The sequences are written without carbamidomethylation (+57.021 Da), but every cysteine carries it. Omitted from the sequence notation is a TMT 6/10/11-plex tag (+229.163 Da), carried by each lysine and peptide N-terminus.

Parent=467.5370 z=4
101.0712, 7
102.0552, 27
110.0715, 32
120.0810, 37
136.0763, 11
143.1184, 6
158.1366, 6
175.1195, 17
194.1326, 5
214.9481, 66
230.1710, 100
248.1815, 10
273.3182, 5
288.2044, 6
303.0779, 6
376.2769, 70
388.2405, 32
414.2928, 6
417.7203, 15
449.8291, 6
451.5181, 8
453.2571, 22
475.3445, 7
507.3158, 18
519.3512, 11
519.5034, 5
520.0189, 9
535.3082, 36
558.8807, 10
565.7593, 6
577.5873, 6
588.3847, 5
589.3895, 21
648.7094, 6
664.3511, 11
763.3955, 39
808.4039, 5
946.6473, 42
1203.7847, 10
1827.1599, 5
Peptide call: GTFESGLKGGVK
Conf.: 0.99
Alternatives: -
Modifications: only the fixed ones
Chemical formula: C76[13C]12H146N17[15N]3O23
Calculated monoisotopic mass: 1866.1183 Da
Error: +0.3 ppm
Matched intensity: 57%
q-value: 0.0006
Precursor neutral mass: 1866.119 Da
Order taken from the database: G1-T2
Peak assignments:
immonium E: 102.0552
immonium F: 120.0810
whole tag: 230.1710
y1+: 376.2769
b2+: 388.2405
y2+: 475.3445
a3+: 507.3158
b3+: 535.3082
y7++: 558.8807
y4+: 589.3895
b4+: 664.3511
b6+: 808.4039
y5+: 946.6473
y8+: 1203.7847

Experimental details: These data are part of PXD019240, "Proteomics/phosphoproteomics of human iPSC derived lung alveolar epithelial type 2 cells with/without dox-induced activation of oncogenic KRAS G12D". The sample comes from Homo sapiens. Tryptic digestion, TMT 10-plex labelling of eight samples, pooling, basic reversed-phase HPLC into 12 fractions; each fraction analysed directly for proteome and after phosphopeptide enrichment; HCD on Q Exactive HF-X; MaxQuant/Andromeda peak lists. The sample: strain: iPSC line with NKX2-1 GFP and SFTPC tdTomato reporters; material: iPSC-derived alveolar epithelial type 2 cells; genotype: doxycycline-inducible KRAS G12D in AAVS1; extract: whole proteome; tmt mix: doxycycline vs vehicle. Protease for the digest: trypsin. The mass spectrometer used for acquisition was Q Exactive HF-X. Peaks come from MaxQuant's processed lists, in which most multiply charged fragments are given as 1+.